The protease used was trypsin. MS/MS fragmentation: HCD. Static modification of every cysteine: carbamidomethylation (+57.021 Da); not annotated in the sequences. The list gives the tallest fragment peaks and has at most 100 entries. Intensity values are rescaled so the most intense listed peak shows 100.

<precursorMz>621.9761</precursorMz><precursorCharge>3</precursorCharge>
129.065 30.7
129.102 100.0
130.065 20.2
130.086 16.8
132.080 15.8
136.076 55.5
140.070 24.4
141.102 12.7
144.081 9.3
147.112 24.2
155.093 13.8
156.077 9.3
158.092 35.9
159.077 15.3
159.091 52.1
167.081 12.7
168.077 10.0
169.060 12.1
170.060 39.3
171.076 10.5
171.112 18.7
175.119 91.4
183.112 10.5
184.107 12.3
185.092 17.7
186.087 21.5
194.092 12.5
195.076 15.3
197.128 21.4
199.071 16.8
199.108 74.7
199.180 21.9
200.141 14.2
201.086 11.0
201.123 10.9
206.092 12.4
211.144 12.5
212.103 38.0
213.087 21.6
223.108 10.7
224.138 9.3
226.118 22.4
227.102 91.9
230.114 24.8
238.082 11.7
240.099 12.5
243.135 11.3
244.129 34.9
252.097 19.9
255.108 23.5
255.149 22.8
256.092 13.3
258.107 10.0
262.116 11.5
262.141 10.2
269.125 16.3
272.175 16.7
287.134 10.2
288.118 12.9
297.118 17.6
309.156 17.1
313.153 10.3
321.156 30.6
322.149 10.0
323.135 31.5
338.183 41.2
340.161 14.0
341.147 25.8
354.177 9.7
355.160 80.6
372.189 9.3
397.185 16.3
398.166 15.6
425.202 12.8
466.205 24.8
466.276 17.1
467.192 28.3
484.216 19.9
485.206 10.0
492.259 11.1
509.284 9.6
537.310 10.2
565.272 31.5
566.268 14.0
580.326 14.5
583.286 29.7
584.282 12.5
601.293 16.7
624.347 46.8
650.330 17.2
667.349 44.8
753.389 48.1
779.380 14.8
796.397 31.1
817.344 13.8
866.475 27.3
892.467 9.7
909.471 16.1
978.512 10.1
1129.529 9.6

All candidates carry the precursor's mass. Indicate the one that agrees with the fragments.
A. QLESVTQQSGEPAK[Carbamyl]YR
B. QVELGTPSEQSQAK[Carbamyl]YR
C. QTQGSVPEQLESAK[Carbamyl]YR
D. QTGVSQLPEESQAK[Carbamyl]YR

C, QTQGSVPEQLESAK[Carbamyl]YR. b and y ion matches: 5 for A, 5 for B, 10 for C and 8 for D.

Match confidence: very likely
Explained peaks: y1 = 175.119; y2 = 338.183; y3 = 509.284; y3++ = 255.149; y4 = 580.326; y5 = 667.349; y6 = 796.397; y7 = 909.471; b2 = 230.114; b6 = 601.293; y1-NH3 = 158.092; y2-NH3 = 321.156; y3-NH3 = 492.259; y5-NH3 = 650.330; y6-NH3 = 779.380; y7-NH3 = 892.467; b2-H2O = 212.103; b2-NH3 = 213.087; b3-H2O = 340.161; b3-NH3 = 341.147; b4-H2O = 397.185; b4-NH3 = 398.166; b5-H2O = 484.216; b5-NH3 = 485.206; b6-H2O = 583.286; int GSV-H2O = 226.118; int GSV = 244.129; int TQG-H2O = 269.125; int TQG = 287.134; int ESA = 288.118; int PEQ = 355.160; int QGSV = 372.189; imm(Y) = 136.076